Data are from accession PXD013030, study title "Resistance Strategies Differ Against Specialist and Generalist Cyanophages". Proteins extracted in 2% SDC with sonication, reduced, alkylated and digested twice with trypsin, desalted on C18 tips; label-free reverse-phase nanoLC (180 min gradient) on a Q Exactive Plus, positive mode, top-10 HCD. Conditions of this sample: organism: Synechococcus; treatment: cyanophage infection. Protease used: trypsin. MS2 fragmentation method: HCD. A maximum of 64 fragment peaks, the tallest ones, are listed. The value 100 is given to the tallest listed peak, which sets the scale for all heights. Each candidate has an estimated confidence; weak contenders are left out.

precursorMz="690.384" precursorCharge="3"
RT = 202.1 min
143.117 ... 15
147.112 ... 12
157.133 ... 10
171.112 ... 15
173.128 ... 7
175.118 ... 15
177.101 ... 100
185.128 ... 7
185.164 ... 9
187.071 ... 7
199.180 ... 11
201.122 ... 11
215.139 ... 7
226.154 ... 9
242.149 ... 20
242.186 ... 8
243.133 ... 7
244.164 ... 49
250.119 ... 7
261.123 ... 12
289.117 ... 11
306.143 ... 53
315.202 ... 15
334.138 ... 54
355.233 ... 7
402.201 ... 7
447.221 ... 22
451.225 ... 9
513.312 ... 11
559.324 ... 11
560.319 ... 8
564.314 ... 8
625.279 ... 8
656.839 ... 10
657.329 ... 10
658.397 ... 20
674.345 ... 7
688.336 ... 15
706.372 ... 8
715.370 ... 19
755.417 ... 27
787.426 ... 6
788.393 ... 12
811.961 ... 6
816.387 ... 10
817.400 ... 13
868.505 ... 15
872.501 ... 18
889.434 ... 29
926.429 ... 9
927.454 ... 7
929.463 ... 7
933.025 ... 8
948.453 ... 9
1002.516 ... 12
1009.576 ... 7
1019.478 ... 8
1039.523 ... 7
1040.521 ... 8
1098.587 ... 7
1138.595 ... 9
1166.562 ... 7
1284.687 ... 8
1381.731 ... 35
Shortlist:
1. (cam)-FELIKPPTDVDVVMIAPK (likely)
2. FE(cam)LIKPPTDVDVVMIAPK (unlikely)
Measured neutral mass: 2068.130 Da
Annotated peaks for the leading candidate:
| m/z | ion |
|---|---|
| 147.112 | y1 |
| 157.133 | int(IA-CO) |
| 177.101 | a1 |
| 185.128 | int(IA) |
| 215.139 | int(EL-CO) |
| 226.154 | y2-H2O |
| 242.186 | int(IK) |
| 243.133 | int(EL) |
| 244.164 | y2 |
| 306.143 | a2 |
| 315.202 | y3 |
| 334.138 | b2 |
| 447.221 | b3 |
| 559.324 | y5 |
| 625.279 | int(PPTDVD) |
| 656.839 | b11²⁺ |
| 658.397 | y6 |
| 706.372 | b12²⁺ |
| 755.417 | y14²⁺ |
| 811.961 | y15²⁺ |
| 868.505 | y16²⁺ |
| 872.501 | y8 |
| 933.025 | y17²⁺ |
| 1098.587 | b9 |
| 1284.687 | y12 |
| 1381.731 | y13 |